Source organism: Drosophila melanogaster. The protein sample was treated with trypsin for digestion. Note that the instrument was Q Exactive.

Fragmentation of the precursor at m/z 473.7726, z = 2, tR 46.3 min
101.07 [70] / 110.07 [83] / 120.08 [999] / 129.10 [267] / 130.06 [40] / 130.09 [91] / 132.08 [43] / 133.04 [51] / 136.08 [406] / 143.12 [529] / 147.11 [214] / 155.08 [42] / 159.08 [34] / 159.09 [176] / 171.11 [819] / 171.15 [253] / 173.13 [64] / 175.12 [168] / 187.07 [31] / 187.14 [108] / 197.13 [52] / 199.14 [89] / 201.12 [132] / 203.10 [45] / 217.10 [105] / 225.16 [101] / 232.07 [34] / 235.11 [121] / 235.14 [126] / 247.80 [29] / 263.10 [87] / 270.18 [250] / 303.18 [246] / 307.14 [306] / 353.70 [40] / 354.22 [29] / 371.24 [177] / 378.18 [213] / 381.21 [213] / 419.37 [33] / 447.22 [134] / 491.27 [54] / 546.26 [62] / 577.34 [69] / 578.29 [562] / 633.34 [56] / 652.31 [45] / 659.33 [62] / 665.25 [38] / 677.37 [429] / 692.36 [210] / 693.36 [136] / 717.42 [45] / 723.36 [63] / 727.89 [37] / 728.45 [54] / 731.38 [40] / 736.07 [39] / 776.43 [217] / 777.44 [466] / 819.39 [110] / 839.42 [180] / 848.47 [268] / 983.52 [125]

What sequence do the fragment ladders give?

The precursor is at m/z 473.7726, its charge is 2+, and its neutral mass is 945.531 Da.

y ladder, starting at 19.018 for water plus a proton, read from the C-terminus:
y1 147.11: +128.09 = K
y2 307.14: +160.03 = C(+57.02)
y3 378.18: +71.04 = A
y4 491.27: +113.09 = L/I
y5 578.29: +87.02 = S
y6 677.37: +99.08 = V
y7 776.43: +99.06 = V
How far from the last y ion to MH+? 170.11 = a gap that could be A + V, or G + L/I

b series, read from the N-terminus, starting from a proton (1.007):
b2 171.11: +170.10 = a gap that could be A + V, or G + L/I
b3 270.18: +99.07 = V

So far the sequence reads [170.10 Da]VVSLAC(+57.02)K, with masses in place of the unread parts. L = Leu or Ile.

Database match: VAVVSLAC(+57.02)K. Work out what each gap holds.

170.10: VA, 170.106 by calculation
Total: 945.532 Da calculated, 945.531 Da from the precursor.

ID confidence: very high, 99%
Peak assignments: 129.10: y1-H2O | 130.09: y1-NH3 | 133.04: immonium C(cam) | 143.12: a2 | 147.11: y1 | 171.11: b2 | 270.18: b3 | 307.14: y2 | 378.18: y3 | 491.27: y4 | 578.29: y5 | 677.37: y6 | 776.43: y7